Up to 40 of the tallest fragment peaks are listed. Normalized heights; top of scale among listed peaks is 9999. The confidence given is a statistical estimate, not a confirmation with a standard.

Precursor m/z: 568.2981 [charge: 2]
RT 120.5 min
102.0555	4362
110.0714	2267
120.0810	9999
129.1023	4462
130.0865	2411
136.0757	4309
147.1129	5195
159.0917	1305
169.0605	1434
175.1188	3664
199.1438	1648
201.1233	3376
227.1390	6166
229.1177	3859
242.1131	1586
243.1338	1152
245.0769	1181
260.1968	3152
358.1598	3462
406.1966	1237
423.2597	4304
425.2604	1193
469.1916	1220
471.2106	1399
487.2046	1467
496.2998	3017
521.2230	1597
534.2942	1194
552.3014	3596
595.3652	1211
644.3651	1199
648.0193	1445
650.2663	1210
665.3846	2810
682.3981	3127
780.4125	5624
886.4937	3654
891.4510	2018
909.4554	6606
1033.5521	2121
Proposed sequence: [Formyl]-VVEDIEYLK (85%)
Elemental formula: C52H82N10O18; Theoretical neutral mass: 1134.5809 Da; Precursor mass error: +0.7 ppm; Share of listed intensity explained: 66%; Backbone bonds with an ion: 7 of 8; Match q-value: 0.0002; Precursor neutral mass: 1134.582 Da; Order taken from the database: V1-V2
Identified fragments:
- 909.4554: y7
- 227.1390: b2
- 780.4125: y6
- 147.1129: y1
- 129.1023: y1-H2O
- 102.0555: E immonium
- 136.0757: Y immonium
- 423.2597: y3
- 229.1177: VE internal
- 552.3014: y4
- 358.1598: EDI internal
- 201.1233: VE-CO internal
- 260.1968: y2
- 665.3846: y5
- 130.0865: y1-NH3
- 891.4510: y7-H2O
- 199.1438: a2
- 521.2230: DIEY internal
- 487.2046: EDIE internal
- 471.2106: b4
- 406.1966: IEY internal
- 534.2942: y4-H2O
- 245.0769: ED internal
- 243.1338: IE internal

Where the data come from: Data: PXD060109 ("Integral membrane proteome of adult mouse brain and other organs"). The biological source of the sample is Mus musculus. Sample details: genotype: wild type; material: skeletal muscle; extract: integral membrane fraction (carbonate-extracted); time: adult. Cleaved with trypsin.